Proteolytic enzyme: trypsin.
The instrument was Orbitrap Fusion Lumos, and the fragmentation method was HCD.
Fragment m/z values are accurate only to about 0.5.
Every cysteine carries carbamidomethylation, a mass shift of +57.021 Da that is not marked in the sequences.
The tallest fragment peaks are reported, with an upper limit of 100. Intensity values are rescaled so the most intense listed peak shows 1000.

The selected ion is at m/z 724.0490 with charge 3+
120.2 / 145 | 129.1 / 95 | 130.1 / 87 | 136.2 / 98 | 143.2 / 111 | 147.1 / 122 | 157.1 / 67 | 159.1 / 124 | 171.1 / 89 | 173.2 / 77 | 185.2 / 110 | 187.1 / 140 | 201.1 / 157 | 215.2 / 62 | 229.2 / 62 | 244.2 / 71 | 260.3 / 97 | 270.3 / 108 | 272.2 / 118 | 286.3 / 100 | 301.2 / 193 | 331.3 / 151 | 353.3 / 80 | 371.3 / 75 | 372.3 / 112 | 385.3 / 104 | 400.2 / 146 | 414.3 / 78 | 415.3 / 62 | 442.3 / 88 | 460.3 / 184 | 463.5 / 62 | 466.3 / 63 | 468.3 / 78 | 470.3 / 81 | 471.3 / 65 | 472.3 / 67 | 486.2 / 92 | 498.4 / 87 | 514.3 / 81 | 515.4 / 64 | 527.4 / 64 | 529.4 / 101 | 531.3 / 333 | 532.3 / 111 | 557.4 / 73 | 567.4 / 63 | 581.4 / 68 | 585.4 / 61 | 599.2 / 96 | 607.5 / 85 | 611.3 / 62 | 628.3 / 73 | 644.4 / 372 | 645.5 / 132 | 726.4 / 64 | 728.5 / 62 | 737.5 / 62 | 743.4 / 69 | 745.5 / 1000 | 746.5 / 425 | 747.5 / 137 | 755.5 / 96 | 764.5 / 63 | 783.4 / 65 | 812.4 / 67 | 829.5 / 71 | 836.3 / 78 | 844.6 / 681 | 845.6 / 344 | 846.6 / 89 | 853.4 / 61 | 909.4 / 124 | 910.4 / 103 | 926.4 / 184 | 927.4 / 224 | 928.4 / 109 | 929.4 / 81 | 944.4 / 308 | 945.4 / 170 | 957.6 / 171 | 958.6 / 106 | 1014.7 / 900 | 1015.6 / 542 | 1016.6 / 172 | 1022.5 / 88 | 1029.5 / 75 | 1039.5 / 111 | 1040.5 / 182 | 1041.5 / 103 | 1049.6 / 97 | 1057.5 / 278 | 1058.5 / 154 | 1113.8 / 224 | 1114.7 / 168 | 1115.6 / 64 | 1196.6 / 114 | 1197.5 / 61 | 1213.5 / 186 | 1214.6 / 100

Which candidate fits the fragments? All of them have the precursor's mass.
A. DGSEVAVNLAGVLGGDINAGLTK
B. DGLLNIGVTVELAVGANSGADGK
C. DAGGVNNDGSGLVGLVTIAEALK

Final answer: C, DAGGVNNDGSGLVGLVTIAEALK. b and y ions matched in the spectrum: 8 for A, 5 for B and 22 for C.

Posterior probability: 0.99
Ion assignments:
129.1 y1-H2O
147.1 y1
159.1 a2
187.1 b2
244.2 b3
260.3 y2
301.2 b4
331.3 y3
372.3 a5 or b8++
400.2 b5
442.3 y4-H2O
460.3 y4
486.2 a6
514.3 b6
529.4 b12++
531.3 y5
532.3 y5 iso1
557.4 y11++
607.5 b14++
611.3 b7-NH3
628.3 b7
644.4 y6
645.5 y6 iso1
726.4 b8-NH3
728.5 y7-NH3
743.4 b8
745.5 y7
746.5 y7 iso1
783.4 b9-NH3
844.6 y8
845.6 y8 iso1
944.4 b11
945.4 b11 iso1
957.6 y9
958.6 y9 iso1
1014.7 y10
1015.6 y10 iso1
1039.5 b12-H2O
1057.5 b12
1058.5 b12 iso1
1113.8 y11
1114.7 y11 iso1
1213.5 b14
1214.6 b14 iso1